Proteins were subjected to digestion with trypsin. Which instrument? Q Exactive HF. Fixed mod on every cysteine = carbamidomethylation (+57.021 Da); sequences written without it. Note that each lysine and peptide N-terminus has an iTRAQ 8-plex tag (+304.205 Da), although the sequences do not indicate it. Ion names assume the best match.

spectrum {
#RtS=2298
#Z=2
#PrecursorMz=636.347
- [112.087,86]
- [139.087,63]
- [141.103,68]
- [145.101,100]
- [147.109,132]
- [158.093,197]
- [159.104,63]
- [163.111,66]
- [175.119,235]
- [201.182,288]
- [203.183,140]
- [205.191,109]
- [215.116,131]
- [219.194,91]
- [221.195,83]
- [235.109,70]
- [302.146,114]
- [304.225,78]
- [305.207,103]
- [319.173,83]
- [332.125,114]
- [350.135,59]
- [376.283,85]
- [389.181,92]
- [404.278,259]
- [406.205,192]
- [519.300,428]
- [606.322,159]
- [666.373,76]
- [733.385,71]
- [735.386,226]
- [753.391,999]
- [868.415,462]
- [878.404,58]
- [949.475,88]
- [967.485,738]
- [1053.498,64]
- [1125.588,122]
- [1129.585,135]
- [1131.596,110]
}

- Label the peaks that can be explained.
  [(112.09, "immonium R-NH3"), (158.09, "y1-NH3"), (175.12, "y1"), (215.12, "y2-NH3"), (235.11, "internal FS"), (302.15, "y3-NH3"), (319.17, "y3"), (332.13, "internal DFS-H2O"), (350.14, "internal DFS"), (376.28, "a1"), (389.18, "y4-NH3"), (404.28, "b1"), (406.21, "y4"), (606.32, "y6"), (666.37, "b3"), (753.39, "y7"), (868.42, "y8")]

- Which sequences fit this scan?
  VDFSLSSGR (confidence 99%)

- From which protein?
  Anaphylatoxin-like domain-containing protein (LOC102170693, A0A452FTD9), residues 66 to 74.

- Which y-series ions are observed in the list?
  y1, y3, y4, y6, y7 and y8.

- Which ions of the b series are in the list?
  b1 and b3.